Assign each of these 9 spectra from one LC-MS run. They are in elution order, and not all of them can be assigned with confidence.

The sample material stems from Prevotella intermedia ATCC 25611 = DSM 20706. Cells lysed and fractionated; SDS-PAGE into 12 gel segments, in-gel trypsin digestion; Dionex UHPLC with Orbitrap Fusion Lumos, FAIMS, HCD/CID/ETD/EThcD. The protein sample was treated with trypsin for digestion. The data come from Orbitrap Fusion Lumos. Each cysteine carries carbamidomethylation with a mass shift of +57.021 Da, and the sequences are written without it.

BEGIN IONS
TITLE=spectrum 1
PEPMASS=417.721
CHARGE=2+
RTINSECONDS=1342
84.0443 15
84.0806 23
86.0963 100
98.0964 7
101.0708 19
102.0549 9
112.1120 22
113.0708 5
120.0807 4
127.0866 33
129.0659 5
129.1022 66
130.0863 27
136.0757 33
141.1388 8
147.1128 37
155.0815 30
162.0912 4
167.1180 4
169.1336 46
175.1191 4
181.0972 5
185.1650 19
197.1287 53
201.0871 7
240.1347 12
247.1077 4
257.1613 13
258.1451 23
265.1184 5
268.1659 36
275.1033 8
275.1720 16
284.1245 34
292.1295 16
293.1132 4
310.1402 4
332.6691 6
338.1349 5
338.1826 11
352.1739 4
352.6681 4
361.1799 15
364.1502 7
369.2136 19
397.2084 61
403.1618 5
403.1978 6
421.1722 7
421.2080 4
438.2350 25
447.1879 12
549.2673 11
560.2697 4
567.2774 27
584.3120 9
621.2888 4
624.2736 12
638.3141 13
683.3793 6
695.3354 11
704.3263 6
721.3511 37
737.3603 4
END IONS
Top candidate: (+26.02)-LGAEYQK
How sure: 65%
Not ruled out: another sequence or form (prob. 35%)
Observed mass: 833.427 Da
Interpreted peaks: 84.0443 -> immonium E-H2O; 84.0806 -> immonium K-NH3; 86.0963 -> immonium L/I; 101.0708 -> immonium Q; 102.0549 -> immonium E; 112.1120 -> a1; 129.0659 -> int. GA; 129.1022 -> y1-H2O; 130.0863 -> y1-NH3; 136.0757 -> immonium Y; 147.1128 -> y1; 169.1336 -> a2; 197.1287 -> b2; 201.0871 -> int. AE; 257.1613 -> y2-H2O; 258.1451 -> y2-NH3; 265.1184 -> int. EY-CO; 268.1659 -> b3; 275.1033 -> int. EY-H2O; 275.1720 -> y2; 292.1295 -> int. YQ; 293.1132 -> int. EY; 364.1502 -> int. AEY; 369.2136 -> a4; 397.2084 -> b4; 403.1618 -> int. EYQ-H2O; 421.1722 -> int. EYQ; 421.2080 -> y3-NH3; 438.2350 -> y3; 549.2673 -> y4-H2O; 560.2697 -> b5; 567.2774 -> y4; 621.2888 -> y5-NH3; 638.3141 -> y5; 695.3354 -> y6

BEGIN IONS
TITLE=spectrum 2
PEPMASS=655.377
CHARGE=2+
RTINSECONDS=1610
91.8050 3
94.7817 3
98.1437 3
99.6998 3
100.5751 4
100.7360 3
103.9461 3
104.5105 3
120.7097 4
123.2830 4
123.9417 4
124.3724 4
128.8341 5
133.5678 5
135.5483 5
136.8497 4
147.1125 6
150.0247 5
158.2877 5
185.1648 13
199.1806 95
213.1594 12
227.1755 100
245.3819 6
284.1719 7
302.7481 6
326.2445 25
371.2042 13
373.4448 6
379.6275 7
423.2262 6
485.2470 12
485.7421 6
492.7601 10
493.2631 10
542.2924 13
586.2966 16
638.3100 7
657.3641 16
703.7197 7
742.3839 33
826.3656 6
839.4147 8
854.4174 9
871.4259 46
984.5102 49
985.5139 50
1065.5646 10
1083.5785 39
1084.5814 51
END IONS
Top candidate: LIVLEK(+27.99)TNSHK
How sure: 90%
Observed mass: 1308.739 Da
Residues whose order the peaks leave open: none
Interpreted peaks: 147.1125 -> y1; 185.1648 -> int. IV-CO; 199.1806 -> a2; 213.1594 -> int. IV; 227.1755 -> b2; 284.1719 -> y2; 326.2445 -> b3; 371.2042 -> y3; 485.2470 -> y4; 492.7601 -> y8^2+; 493.2631 -> y8^2+ isotope; 542.2924 -> y9^2+; 586.2966 -> y5; 742.3839 -> y6; 871.4259 -> y7; 984.5102 -> y8; 985.5139 -> y8 isotope; 1065.5646 -> y9-H2O; 1083.5785 -> y9; 1084.5814 -> y9 isotope

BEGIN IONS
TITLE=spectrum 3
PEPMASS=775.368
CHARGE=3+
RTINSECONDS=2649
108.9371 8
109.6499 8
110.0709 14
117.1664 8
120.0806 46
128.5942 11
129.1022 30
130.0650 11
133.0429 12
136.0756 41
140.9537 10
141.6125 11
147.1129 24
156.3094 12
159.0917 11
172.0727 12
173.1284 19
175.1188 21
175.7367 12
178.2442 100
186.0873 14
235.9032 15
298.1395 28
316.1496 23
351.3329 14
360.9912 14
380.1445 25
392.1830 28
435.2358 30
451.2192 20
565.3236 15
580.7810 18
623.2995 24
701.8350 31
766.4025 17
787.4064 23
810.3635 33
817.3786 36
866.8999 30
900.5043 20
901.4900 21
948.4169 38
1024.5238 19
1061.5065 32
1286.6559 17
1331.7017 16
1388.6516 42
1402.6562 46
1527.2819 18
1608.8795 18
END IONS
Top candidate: VTDYLIGCPTE(+14.02)IMGHGMPYR
How sure: 85%
Not ruled out: another sequence or form (prob. 15%)
Observed mass: 2323.082 Da
Residues whose order the peaks leave open: V1-D3, Y4-L5, G7-C8, P9-E11, G14-H15, G16-M17, P18-Y19
Interpreted peaks: 110.0709 -> immonium H; 133.0429 -> immonium C(cam); 136.0756 -> immonium Y; 173.1284 -> a2; 175.1188 -> y1; 298.1395 -> b3-H2O; 316.1496 -> b3; 380.1445 -> int. TDY; 392.1830 -> int. DYL; 435.2358 -> y3; 623.2995 -> y5; 701.8350 -> y12^2+; 810.3635 -> y14^2+; 817.3786 -> y7; 866.8999 -> y15^2+; 948.4169 -> y8; 1061.5065 -> y9; 1402.6562 -> y12

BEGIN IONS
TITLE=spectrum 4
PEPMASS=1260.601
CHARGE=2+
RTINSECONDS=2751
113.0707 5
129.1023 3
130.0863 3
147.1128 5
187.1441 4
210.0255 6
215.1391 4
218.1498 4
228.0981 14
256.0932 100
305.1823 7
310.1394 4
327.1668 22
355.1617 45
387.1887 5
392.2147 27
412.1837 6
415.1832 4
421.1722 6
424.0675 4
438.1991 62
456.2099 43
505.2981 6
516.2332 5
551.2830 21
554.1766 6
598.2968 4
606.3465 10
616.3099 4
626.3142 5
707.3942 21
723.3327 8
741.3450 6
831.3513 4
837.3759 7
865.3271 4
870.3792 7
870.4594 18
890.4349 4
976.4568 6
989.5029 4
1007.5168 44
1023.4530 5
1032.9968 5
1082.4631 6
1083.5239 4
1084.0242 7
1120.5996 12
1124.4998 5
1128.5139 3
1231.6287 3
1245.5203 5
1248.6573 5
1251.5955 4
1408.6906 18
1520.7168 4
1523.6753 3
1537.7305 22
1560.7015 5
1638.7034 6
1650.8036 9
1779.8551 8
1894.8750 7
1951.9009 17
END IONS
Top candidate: (+26.02)-NDVTLGDEIECQIHYTTISSAK
How sure: 90%
Observed mass: 2519.187 Da
Residues whose order the peaks leave open: N1-D2
Interpreted peaks: 113.0707 -> a1; 129.1023 -> y1-H2O; 130.0863 -> y1-NH3; 147.1128 -> y1; 187.1441 -> int. TL-CO; 215.1391 -> int. TL; 218.1498 -> y2; 228.0981 -> a2; 256.0932 -> b2; 305.1823 -> y3; 327.1668 -> a3; 355.1617 -> b3; 387.1887 -> int. TLGD; 392.2147 -> y4; 415.1832 -> int. LGDE; 438.1991 -> b4-H2O; 456.2099 -> b4; 505.2981 -> y5; 551.2830 -> b5-H2O; 606.3465 -> y6; 626.3142 -> b6; 707.3942 -> y7; 723.3327 -> b7-H2O; 741.3450 -> b7; 870.3792 -> b8; 870.4594 -> y8; 890.4349 -> y15^2+; 976.4568 -> y17^2+; 989.5029 -> y9-H2O; 1007.5168 -> y9; 1032.9968 -> y18^2+; 1083.5239 -> y19^2+; 1084.0242 -> y19^2+ isotope; 1120.5996 -> y10; 1231.6287 -> y11-NH3; 1248.6573 -> y11; 1251.5955 -> precursor-H2O^2+; 1408.6906 -> y12; 1520.7168 -> y13-NH3; 1537.7305 -> y13; 1650.8036 -> y14; 1779.8551 -> y15; 1894.8750 -> y16; 1951.9009 -> y17

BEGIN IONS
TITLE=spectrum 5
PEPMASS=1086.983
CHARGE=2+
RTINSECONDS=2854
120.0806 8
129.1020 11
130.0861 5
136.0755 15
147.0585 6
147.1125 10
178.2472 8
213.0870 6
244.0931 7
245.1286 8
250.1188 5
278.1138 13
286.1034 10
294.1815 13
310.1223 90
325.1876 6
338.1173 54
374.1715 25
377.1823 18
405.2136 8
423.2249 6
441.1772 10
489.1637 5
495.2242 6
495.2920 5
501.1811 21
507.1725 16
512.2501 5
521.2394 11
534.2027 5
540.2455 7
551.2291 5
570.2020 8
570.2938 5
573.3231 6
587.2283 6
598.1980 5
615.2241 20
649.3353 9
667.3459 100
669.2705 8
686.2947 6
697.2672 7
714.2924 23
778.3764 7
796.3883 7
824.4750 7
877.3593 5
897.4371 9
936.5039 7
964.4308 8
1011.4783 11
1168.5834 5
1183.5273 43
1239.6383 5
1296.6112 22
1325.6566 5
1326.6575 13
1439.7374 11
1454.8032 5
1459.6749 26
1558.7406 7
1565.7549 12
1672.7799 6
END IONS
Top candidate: (+43.01)-MYYNVYIGDNTEPFEFK
How sure: 70%
Not ruled out: another sequence or form (prob. 30%)
Observed mass: 2171.951 Da
Interpreted peaks: 120.0806 -> immonium F; 129.1020 -> y1-H2O; 130.0861 -> y1-NH3; 136.0755 -> immonium Y; 147.0585 -> a1; 147.1125 -> y1; 245.1286 -> int. PF; 250.1188 -> int. YN-CO; 278.1138 -> int. YN; 294.1815 -> y2; 310.1223 -> a2; 338.1173 -> b2; 374.1715 -> int. EPF; 377.1823 -> int. YNV; 405.2136 -> y3-H2O; 423.2249 -> y3; 441.1772 -> int. YYN; 501.1811 -> b3; 521.2394 -> int. PFEF; 540.2455 -> int. YYNV; 570.2938 -> y4; 587.2283 -> a4; 598.1980 -> b4-NH3; 615.2241 -> b4; 649.3353 -> y5-H2O; 667.3459 -> y5; 686.2947 -> a5; 697.2672 -> b5-NH3; 714.2924 -> b5; 778.3764 -> y6-H2O; 796.3883 -> y6; 877.3593 -> b6; 897.4371 -> y7; 1011.4783 -> y8; 1183.5273 -> y10; 1296.6112 -> y11; 1459.6749 -> y12; 1558.7406 -> y13; 1672.7799 -> y14

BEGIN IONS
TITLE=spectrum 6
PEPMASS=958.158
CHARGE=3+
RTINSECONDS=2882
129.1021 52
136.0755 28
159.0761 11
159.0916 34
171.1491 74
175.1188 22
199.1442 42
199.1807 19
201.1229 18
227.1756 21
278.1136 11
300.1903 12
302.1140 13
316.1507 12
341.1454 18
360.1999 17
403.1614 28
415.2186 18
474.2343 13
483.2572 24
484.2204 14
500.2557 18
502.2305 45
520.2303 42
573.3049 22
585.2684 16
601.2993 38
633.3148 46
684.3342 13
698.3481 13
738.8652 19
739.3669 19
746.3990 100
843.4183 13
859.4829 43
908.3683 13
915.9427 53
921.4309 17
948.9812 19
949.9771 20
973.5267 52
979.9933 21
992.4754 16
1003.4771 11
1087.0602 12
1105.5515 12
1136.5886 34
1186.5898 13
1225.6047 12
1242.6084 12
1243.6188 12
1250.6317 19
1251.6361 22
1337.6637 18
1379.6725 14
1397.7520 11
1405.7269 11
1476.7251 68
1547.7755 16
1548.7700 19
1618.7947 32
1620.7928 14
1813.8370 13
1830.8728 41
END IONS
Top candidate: VVTDWVTIKPN(+0.98)AAPENYNILICGQR
How sure: 95%
Observed mass: 2871.452 Da
Residues whose order the peaks leave open: T7-I8, P10-N11, G23-Q24
Interpreted peaks: 136.0755 -> immonium Y; 159.0916 -> immonium W; 171.1491 -> a2; 175.1188 -> y1; 199.1442 -> b2; 199.1807 -> int. IL-CO; 201.1229 -> int. VT; 227.1756 -> int. IL; 278.1136 -> int. NY; 300.1903 -> b3; 302.1140 -> int. DW; 316.1507 -> int. VTD; 341.1454 -> int. PEN; 360.1999 -> y3; 403.1614 -> int. TDW; 415.2186 -> b4; 502.2305 -> int. VTDW; 520.2303 -> y4; 573.3049 -> a5; 601.2993 -> b5; 633.3148 -> y5; 738.8652 -> y12^2+; 739.3669 -> y12^2+ isotope; 746.3990 -> y6; 859.4829 -> y7; 915.9427 -> y16^2+; 973.5267 -> y8; 979.9933 -> y17^2+; 1087.0602 -> y19^2+; 1136.5886 -> y9; 1250.6317 -> y10; 1251.6361 -> y10 isotope; 1337.6637 -> y23^2+; 1379.6725 -> y11; 1476.7251 -> y12; 1547.7755 -> y13; 1548.7700 -> y13 isotope; 1618.7947 -> y14; 1813.8370 -> y16-NH3; 1830.8728 -> y16

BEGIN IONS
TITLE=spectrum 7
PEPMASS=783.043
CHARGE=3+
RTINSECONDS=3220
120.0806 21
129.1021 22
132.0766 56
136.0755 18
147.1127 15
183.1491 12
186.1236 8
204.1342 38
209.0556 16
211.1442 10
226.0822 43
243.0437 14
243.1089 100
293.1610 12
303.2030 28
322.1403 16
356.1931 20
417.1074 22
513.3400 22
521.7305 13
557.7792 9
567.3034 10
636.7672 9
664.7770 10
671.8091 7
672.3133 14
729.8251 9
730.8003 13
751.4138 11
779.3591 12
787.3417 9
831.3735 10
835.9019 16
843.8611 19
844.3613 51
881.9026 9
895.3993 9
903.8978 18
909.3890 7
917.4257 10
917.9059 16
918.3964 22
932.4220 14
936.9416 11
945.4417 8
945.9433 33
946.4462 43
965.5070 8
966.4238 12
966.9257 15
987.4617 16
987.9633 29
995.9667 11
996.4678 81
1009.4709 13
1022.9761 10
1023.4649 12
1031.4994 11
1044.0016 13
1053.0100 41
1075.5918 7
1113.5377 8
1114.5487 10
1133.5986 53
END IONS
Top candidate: DQITGYLVDNDGMINFPIVGK, carrying a potassium ion in place of a proton (+37.956 Da) at an undetermined site
How sure: 40%
Not ruled out: another sequence or form (prob. 60%)
Observed mass: 2346.107 Da
Interpreted peaks: 120.0806 -> immonium F; 129.1021 -> y1-H2O; 136.0755 -> immonium Y; 147.1127 -> y1; 186.1236 -> y2-H2O; 204.1342 -> y2; 226.0822 -> b2-H2O; 303.2030 -> y3; 322.1403 -> int. TGY; 513.3400 -> y5; 671.8091 -> y12^2+; 936.9416 -> y17-NH3^2+; 945.4417 -> y17^2+; 987.4617 -> b9-H2O; 995.9667 -> y18^2+; 1044.0016 -> y19-NH3^2+; 1075.5918 -> y10

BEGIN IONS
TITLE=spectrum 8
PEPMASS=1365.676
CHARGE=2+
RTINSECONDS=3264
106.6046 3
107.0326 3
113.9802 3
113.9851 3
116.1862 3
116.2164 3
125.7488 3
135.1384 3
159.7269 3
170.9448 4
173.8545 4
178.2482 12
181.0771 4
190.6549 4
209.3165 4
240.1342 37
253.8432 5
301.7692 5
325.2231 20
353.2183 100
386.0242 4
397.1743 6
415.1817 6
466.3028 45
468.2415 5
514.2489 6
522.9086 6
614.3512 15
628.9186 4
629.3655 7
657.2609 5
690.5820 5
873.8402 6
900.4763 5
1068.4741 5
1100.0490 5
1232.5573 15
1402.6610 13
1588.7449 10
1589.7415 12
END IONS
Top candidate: (+26.02)-GGVILYPTDTVWGIGCDATNPEAVAK
How sure: 40%
Not ruled out: another sequence or form (prob. 60%)
Observed mass: 2729.337 Da
Interpreted peaks: 240.1342 -> b3; 325.2231 -> a4; 353.2183 -> b4; 415.1817 -> int. PTDT; 466.3028 -> b5; 468.2415 -> int. PEAVA; 514.2489 -> int. PTDTV; 614.3512 -> y6; 629.3655 -> b6; 900.4763 -> y9; 1232.5573 -> y12; 1402.6610 -> y14; 1588.7449 -> y15; 1589.7415 -> y15 isotope

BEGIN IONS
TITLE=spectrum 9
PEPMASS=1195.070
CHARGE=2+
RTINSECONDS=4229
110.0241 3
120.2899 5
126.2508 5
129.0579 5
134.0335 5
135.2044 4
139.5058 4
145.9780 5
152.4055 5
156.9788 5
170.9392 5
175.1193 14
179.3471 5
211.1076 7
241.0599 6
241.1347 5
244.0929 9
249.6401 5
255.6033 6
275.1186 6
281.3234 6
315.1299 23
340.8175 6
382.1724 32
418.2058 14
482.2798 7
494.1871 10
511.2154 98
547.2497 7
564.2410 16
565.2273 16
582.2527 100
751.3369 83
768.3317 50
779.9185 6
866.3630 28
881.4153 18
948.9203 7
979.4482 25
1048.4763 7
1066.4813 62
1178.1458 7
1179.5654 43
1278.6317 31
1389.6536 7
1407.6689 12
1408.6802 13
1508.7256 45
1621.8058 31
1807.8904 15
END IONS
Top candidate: IN(-17.03)GNEAWLTEVLSLDGFENER
How sure: 55%
Not ruled out: INGN(-17.03)EAWLTEVLSLDGFENER (prob. 15%); another sequence or form (prob. 30%)
Same sequence; the site is what is uncertain.
Observed mass: 2388.125 Da
Interpreted peaks under the best match: 175.1193 -> y1; 211.1076 -> b2; 244.0929 -> int. NE; 315.1299 -> int. NEA; 382.1724 -> b4; 418.2058 -> y3; 494.1871 -> b5-NH3; 511.2154 -> b5; 547.2497 -> y4; 564.2410 -> b6-H2O; 565.2273 -> b6-NH3; 582.2527 -> b6; 751.3369 -> y6; 768.3317 -> b7; 866.3630 -> y7; 881.4153 -> b8; 979.4482 -> y8; 1048.4763 -> y9-H2O; 1066.4813 -> y9; 1179.5654 -> y10; 1278.6317 -> y11; 1389.6536 -> y12-H2O; 1407.6689 -> y12; 1408.6802 -> y12 isotope; 1508.7256 -> y13; 1621.8058 -> y14; 1807.8904 -> y15